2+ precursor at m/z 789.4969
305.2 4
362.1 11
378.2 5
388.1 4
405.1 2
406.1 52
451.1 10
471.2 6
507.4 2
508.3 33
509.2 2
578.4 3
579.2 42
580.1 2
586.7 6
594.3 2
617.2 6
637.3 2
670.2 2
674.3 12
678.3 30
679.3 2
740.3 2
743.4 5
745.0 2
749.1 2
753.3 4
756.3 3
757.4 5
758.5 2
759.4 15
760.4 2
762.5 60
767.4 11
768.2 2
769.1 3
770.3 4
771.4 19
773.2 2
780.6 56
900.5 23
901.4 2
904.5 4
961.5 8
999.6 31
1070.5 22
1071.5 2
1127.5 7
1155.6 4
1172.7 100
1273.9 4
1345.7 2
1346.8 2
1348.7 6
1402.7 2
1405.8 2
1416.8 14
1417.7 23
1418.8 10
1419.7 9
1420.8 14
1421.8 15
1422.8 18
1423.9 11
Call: [+304.2071]-TPNGIIVAGK[+304.2071], probability 99%
Formula: C59[13C]14H126N14[15N]4O19; Error: -0.3 ppm; Matched intensity: 62%; Bonds covered: 7 of 9; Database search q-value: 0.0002; From protein: Phosphorylase b kinase regulatory subunit beta (PHKB, Q93100); Species: Homo sapiens; Residues the ladder does not order: P2-N3
Ion assignments:
378.2: a1
406.1: b1
451.1: y1
508.3: y2
509.2: y2 isotope
579.2: y3
580.1: y3 isotope
586.7: y9++
617.2: b3
674.3: b4
678.3: y4
679.3: y4 isotope
759.4: a5
770.3: b5-NH3
780.6: precursor-H2O++
900.5: b6
901.4: b6 isotope
904.5: y6
961.5: y7
999.6: b7
1070.5: b8
1071.5: b8 isotope
1127.5: b9
1155.6: y9-NH3
1172.7: y9

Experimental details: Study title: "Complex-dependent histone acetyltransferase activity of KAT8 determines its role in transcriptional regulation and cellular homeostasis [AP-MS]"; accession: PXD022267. The sample was obtained from Homo sapiens. The sample: strain: THP-1; material: cells, anti-FLAG immunoprecipitate; treatment: anti-FLAG pull-down; mixed bait: parental, FLAG-KANSL2, FLAG-KANSL3, FLAG-KAT8. Proteins were subjected to digestion with trypsin. Instrument used: Orbitrap Fusion Lumos. Fragmentation used: CID. Fragment masses are of low resolution, good to about 0.5 m/z.